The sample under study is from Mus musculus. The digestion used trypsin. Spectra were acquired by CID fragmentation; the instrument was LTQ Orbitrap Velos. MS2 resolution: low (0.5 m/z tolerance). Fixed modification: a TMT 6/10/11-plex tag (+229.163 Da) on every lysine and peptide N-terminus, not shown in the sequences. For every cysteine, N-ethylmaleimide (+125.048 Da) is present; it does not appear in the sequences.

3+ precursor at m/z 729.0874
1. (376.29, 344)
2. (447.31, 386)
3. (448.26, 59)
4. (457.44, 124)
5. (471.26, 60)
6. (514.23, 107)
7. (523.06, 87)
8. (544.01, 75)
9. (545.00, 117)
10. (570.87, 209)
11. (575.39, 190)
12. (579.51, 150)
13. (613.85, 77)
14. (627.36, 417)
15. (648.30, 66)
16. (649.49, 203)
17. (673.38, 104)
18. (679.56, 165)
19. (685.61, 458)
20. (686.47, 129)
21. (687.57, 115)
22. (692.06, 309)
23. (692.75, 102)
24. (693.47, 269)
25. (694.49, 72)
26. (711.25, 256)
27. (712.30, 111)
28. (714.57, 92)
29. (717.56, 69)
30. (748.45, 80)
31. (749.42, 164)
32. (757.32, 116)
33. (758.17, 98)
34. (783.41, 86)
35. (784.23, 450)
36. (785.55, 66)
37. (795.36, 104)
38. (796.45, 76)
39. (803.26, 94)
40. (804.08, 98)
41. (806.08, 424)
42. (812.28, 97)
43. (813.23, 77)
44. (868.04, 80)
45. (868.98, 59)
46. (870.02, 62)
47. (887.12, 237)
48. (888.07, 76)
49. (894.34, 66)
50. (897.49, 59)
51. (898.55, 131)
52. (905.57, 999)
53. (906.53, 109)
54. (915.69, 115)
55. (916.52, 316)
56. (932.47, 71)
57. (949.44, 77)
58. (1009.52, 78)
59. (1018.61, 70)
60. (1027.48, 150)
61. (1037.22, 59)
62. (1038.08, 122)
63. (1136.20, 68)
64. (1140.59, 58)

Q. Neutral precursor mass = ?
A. 2184.240 Da [(m/z − 1.00728) × 3].

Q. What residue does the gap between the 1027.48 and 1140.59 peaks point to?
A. Measured gap 113.11 versus residue mass 113.08: a match to leucine or isoleucine (L/I).

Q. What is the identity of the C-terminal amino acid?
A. Lysine [K].

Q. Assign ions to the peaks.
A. y_1 = 376.29; y_2 = 447.31; y_2 iso1 = 448.26; b_7++ or y_7-H2O++ = 514.23; b_8++ or y_8-H2O++ = 570.87; y_3 = 575.39; b_9++ = 627.36; b_10++ = 692.06; y_11-H2O++ = 748.45; b_11++ = 749.42; b_12++ = 806.08; b_13++ = 870.02; b_6 = 898.55; b_14++ = 905.57; y_6 = 932.47; b_7-H2O = 1009.52; b_7 = 1027.48; b_8 = 1140.59

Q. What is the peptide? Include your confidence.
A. ESPELLELIEDLQAK
Match confidence: 99%

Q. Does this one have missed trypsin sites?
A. No.

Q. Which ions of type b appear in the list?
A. b6, b7, b8, b9, b10, b11, b12, b13 and b14.